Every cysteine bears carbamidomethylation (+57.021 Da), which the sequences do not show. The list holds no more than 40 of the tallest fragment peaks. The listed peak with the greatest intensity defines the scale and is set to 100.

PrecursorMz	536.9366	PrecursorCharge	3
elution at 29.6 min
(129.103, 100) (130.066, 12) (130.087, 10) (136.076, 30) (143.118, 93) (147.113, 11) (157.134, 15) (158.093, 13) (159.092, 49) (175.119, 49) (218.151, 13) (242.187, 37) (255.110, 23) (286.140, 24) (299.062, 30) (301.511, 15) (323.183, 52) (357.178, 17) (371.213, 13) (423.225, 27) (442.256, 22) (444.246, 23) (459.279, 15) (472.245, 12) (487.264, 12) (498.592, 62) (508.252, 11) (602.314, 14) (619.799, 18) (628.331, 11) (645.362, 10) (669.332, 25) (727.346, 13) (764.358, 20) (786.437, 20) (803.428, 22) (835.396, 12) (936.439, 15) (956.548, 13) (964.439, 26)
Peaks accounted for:
- 136.076: immonium Y
- 158.093: y1-NH3
- 159.092: immonium W
- 175.119: y1
- 255.110: b2-NH3
- 323.183: y5^2
- 371.213: y3-NH3
- 423.225: y7^2
- 442.256: y4-NH3
- 459.279: y4
- 498.592: y12^3
- 619.799: y10^2
- 628.331: y5-NH3
- 645.362: y5
- 669.332: y11^2
- 764.358: b6
- 835.396: b7
- 936.439: a8
- 964.439: b8
Match: DRVTYEAEWAGRR
Match confidence: secure
Elemental formula: C69H105N23O22 | Calculated monoisotopic mass: 1607.7805 Da | Matched intensity: 49% | Protein: GTPase Der (der, A0ABY6I2Y6) | Observed mass: 1607.788 Da | Order not fixed by the main ion series: T4-E6, A10-R12

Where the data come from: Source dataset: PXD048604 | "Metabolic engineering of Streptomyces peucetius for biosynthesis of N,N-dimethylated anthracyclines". The origin of the sample is Streptomyces peucetius subsp. caesius. Protease for the digest: trypsin. Acquired on Q Exactive HF with HCD.